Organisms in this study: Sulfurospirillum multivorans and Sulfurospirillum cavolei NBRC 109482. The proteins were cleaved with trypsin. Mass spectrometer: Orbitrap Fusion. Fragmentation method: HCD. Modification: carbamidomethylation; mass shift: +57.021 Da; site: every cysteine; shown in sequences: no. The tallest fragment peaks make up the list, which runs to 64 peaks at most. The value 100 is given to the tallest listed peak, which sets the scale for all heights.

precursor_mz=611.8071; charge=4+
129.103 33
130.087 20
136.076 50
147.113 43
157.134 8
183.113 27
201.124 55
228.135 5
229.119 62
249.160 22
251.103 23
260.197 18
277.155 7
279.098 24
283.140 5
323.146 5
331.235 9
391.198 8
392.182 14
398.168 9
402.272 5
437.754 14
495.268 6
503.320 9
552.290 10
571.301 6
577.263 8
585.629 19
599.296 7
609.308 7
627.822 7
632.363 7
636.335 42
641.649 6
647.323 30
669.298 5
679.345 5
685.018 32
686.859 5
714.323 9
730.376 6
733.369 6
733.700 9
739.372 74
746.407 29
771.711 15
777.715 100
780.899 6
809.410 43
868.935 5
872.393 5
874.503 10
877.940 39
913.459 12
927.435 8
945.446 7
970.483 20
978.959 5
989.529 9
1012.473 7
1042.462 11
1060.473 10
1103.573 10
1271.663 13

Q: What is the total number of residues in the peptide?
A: 23 residues in total.

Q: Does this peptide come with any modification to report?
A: No, none to report.

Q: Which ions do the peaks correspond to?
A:
129.103  y1-H2O
130.087  y1-NH3
136.076  Imm-Y
147.113  y1
201.124  a2
228.135  int IN
229.119  b2
249.160  int YI-CO
251.103  int DY-CO
260.197  y2
277.155  int YI
279.098  int DY
283.140  int PAN
323.146  int NAH
331.235  y3
391.198  int YIN
392.182  b3
398.168  int PAND
402.272  y4
437.754  y8++
495.268  y9++
503.320  y5
552.290  y10++
585.629  y17+++
609.308  y18+++
627.822  y12-NH3++
632.363  y6
636.335  y12++
647.323  y19+++
685.018  y20+++
686.859  y13++
730.376  y14++
739.372  y21+++
746.407  y7
777.715  y22+++
780.899  y15++
809.410  y16++
868.935  y17-H2O++
874.503  y8
877.940  y17++
913.459  y18++
970.483  y19++
989.529  y9
1103.573  y10
1271.663  y12

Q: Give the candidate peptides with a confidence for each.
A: IDYINAHGTSTPANDKNETAAIK
ID confidence: 0.99

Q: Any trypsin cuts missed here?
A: The chain stayed uncut after K16, which makes 1.

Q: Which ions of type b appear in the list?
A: b2 and b3.

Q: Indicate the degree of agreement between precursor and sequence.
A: The deviation from the calculated m/z of 611.8068 is +0.6 ppm.

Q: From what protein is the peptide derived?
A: 3-oxoacyl-[acyl-carrier-protein] synthase 2 (SMUL_2526, A0AA86AN82, Sulfurospirillum multivorans), residues 291 to 313.